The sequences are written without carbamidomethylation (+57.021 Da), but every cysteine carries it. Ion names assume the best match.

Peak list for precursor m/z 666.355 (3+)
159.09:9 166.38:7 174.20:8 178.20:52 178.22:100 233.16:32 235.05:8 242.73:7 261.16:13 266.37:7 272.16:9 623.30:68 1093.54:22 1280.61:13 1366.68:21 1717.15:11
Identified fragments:
233.16 a2
261.16 b2
272.16 int. LSA
623.30 y5
1093.54 y8
1366.68 y11
Matches:
- FLSAIVSSVDK[+114.0429]IPYGMR (prob. 90%)
Modified residues: a diglycine remnant of ubiquitin on K11
Formula: C90H145N23O26S
Calculated monoisotopic mass: 1996.0452 Da
Explained intensity: 43%
Bond coverage: 4 of 16
Protein's organism: Homo sapiens
Precursor neutral mass: 1996.043 Da
Residues the ladder does not order: F1-L2, S3-V6, S7-V9, D10-I12, P13-R17

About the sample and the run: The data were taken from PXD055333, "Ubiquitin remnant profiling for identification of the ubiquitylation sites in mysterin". The sample originates from Homo sapiens. Sample conditions: strain: HEK293T; material: cells; genotype: mysterin RING finger mutant (H4014N) overexpression; extract: K-ε-GG ubiquitin remnant peptide enrichment. Peptides were generated by digestion with trypsin. Tandem mass spectra were obtained on Orbitrap Fusion Lumos by means of HCD fragmentation.